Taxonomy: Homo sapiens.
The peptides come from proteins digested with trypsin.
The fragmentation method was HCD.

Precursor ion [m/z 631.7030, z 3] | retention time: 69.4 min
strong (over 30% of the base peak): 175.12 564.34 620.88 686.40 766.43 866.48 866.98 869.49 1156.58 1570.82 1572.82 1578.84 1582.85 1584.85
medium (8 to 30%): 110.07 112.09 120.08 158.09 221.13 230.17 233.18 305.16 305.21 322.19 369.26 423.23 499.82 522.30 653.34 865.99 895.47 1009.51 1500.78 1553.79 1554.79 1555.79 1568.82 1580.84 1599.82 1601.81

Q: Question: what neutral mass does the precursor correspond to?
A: 1892.087 Da, calculated as (m/z − 1.00728) × 3.

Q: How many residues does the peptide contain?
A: A total of 10 residues.

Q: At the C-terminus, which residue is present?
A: Arginine, symbol R.

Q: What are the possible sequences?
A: [TMTpro]-K[TMTpro]FNELMVTFR, confident

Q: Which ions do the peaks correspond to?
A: 175.12 (y1), 564.34 (b4^2+), 620.88 (b5^2+), 1156.58 (y9), 766.43 (y6), 686.40 (b6^2+), 120.08 (imm(F)), 653.34 (y5), 1009.51 (y8), 423.23 (y3), 522.30 (y4), 895.47 (y7), 322.19 (y2), 499.82 (b3^2+), 369.26 (b1^2+), 158.09 (y1-NH3), 305.16 (y2-NH3), 305.21 (tag ion), 112.09 (imm(R-NH3))

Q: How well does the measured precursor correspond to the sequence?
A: The m/z should be 631.7019 in theory, so the error is +1.7 ppm.